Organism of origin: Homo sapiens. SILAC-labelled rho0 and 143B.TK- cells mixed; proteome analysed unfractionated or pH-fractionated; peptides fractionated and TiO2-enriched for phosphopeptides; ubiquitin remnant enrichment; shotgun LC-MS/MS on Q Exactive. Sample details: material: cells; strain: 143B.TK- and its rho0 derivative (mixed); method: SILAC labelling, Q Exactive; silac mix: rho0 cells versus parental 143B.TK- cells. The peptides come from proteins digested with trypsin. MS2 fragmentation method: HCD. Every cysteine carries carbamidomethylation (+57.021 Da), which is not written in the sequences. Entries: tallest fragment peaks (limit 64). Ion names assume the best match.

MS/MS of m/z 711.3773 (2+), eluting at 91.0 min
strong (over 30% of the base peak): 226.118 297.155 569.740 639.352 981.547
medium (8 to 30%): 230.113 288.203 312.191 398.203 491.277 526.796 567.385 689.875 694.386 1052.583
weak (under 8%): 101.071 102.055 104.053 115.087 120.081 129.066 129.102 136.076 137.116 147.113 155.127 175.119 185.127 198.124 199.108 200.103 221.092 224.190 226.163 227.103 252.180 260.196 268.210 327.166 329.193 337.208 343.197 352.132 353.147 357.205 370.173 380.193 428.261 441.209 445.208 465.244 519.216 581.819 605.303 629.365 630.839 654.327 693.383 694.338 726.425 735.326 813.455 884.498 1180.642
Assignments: 101.071 [imm. Q] | 175.119 [y_1] | 198.124 [internal-PQ-CO] | 200.103 [internal-QA] | 226.118 [internal-PQ] | 230.113 [internal-ASA] | 297.155 [internal-PQA] | 327.166 [internal-APAS] | 329.193 [y_3] | 353.147 [b_3-NH3] | 370.173 [b_3] | 428.261 [y_4] | 441.209 [b_4] | 465.244 [internal-PQAPA] | 491.277 [y_10(2+)] | 526.796 [y_11(2+)] | 581.819 [y_12-H2O(2+)] | 630.839 [y_13-NH3(2+)] | 639.352 [y_13(2+)] | 726.425 [y_7] | 813.455 [y_8] | 884.498 [y_9] | 981.547 [y_10] | 1052.583 [y_11] | 1180.642 [y_12]
Proposed peptide: [Carbamyl]-TPQAPASANLVGPR (0.99)
Modifications: carbamylation on the N-terminus | Precursor mass error: -1.6 ppm | Protein: Serine/arginine repetitive matrix protein 2 (SRRM2, Q9UQ35) | Taxon: Homo sapiens | Order not shown by the fragments: A8-L10, G12-P13